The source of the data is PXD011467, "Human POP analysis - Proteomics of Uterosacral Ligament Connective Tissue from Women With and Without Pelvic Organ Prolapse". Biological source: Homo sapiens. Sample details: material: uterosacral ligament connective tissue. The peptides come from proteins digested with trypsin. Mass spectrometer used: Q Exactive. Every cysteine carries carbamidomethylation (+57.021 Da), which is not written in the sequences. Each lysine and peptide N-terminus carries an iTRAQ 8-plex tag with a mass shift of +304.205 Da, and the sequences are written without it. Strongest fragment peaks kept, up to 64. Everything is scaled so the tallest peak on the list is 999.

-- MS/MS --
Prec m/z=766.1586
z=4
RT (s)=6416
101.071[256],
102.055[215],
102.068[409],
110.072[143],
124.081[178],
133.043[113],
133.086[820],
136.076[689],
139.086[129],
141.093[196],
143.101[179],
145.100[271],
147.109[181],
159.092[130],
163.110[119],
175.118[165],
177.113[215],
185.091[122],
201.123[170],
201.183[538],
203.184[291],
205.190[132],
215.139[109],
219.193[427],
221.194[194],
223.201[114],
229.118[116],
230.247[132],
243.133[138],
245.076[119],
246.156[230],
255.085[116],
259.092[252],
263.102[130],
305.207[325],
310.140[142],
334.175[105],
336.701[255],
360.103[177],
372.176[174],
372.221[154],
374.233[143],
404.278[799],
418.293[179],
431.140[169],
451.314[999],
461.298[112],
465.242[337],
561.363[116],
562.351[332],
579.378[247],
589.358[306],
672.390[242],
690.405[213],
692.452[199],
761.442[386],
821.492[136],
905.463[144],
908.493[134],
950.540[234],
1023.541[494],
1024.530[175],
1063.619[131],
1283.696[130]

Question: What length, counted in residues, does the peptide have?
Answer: Number of residues: 22.

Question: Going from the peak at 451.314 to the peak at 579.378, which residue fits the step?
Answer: Peak-to-peak difference 128.064; matches glutamine (Q), residue mass 128.059.

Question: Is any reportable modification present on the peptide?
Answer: The answer is no.

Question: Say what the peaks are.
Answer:
451.314 y1
404.278 b1
136.076 Y immonium
1023.541 b7
761.442 b5
562.351 y2-NH3
305.207 cleaved tag
589.358 b3
101.071 Q immonium
579.378 y2
672.390 b4-H2O
950.540 y5
102.055 E immonium
690.405 b4
692.452 y3
360.103 DED internal
372.176 LEE internal
431.140 ADED internal
821.492 y4
908.493 b6
1063.619 y6
1283.696 y8
561.363 a3
461.298 b2
334.175 LGY internal

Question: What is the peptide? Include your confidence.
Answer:
- VGQTAFDVADEDILGYLEELQK (99%)